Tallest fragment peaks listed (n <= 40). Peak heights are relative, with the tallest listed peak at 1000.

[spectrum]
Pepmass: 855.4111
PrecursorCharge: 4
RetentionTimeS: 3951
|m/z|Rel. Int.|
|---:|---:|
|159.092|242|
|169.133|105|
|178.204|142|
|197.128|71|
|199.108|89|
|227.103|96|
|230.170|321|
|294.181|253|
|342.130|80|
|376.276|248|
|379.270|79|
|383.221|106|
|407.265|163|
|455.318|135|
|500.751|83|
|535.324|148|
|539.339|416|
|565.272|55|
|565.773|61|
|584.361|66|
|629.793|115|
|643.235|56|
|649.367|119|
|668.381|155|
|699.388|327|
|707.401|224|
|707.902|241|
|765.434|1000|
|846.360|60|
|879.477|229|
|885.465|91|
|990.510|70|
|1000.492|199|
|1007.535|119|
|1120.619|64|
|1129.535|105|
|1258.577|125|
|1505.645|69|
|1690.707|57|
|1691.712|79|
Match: K[TMT6plex]PEDWDEEMDGEWEPPVIQNPEYK[TMT6plex] (98%)
PTMs: a TMT 6/10/11-plex tag on K1 and a TMT 6/10/11-plex tag on K24
Chemical formula: C148[13C]8H226N32[15N]2O50S
Monoisotopic mass: 3417.6117 Da
Cleavages seen: 16 of 23
Protein match: Calreticulin (Calr, P14211)
Taxon: Mus musculus
Residues the ladder does not order: K1-P2, M9-E12, W13-E14, P15-V17
Peak annotations:
imm. W 159.09
int(PV-CO) 169.13
int(PV) 197.13
int(PE-CO) 199.11
int(PE) 227.10
cleaved tag 230.17
int(PPV) 294.18
int(PED) 342.13
y1+ 376.28
y4++ 383.22
int(PPVI) 407.27
b2+ 455.32
b6++ 500.75
int(PPVIQ) 535.32
y2+ 539.34
b7++ 565.27
b7++ isotope 565.77
b3+ 584.36
b8++ 629.79
int(PEDWD) 643.24
int(PPVIQN) 649.37
y3+ 668.38
b4+ 699.39
y10++ 707.40
y10++ isotope 707.90
y4+ 765.43
y5+ 879.48
b5+ 885.47
y6-NH3+ 990.51
b6+ 1000.49
y6+ 1007.54
y7+ 1120.62
b7+ 1129.54
b8+ 1258.58
b12+ 1690.71
b12+ isotope 1691.71

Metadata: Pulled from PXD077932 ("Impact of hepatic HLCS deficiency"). Material from Mus musculus was analysed. Experimental condition: run type: fraction series; material: liver; genotype: Hlcs floxed; time: 24 h fasted; tmt mix: eGFP-injected control and iCre-injected Hlcs liver knockout; fraction: 22. For digestion, trypsin was used. Acquisition details: instrument Orbitrap Fusion Lumos, fragmentation HCD.